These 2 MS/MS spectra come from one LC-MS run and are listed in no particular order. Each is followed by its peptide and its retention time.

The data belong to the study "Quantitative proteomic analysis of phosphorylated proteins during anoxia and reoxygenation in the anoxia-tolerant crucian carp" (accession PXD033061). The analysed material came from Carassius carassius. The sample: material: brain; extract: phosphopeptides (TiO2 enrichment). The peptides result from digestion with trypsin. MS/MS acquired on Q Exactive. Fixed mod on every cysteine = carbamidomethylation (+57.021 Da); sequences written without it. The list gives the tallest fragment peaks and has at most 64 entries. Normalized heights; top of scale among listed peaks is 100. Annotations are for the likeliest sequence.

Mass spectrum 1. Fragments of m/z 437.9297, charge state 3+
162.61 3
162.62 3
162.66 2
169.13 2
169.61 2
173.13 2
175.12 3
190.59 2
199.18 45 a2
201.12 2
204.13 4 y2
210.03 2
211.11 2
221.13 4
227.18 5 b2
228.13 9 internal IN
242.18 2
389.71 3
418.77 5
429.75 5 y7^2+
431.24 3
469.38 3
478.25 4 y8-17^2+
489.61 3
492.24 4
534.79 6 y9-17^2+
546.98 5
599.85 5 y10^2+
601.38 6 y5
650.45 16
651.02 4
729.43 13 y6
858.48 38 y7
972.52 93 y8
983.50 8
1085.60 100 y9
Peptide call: LIINEQQRLGK 0.99
Eluted at 32.8 min

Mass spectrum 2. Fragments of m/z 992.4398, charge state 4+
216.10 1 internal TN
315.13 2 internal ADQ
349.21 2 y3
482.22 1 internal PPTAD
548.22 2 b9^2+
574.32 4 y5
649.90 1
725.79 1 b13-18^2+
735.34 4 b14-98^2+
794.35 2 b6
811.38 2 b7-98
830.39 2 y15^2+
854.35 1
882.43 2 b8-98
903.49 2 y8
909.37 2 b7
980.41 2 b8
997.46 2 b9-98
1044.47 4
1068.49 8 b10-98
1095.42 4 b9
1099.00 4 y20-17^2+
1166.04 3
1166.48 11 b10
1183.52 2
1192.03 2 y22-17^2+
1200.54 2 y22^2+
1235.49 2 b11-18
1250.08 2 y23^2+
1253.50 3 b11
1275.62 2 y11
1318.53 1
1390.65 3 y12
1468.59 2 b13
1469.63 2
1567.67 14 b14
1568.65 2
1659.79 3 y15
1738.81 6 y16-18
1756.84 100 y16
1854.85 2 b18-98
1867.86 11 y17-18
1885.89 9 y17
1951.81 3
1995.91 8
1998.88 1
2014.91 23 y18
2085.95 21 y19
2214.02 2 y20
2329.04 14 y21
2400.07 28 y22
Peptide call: S[+79.9663]LDRLEDADASTNVADQAEEPPTADEQDKSNPQTTK 0.99
Eluted at 67.8 min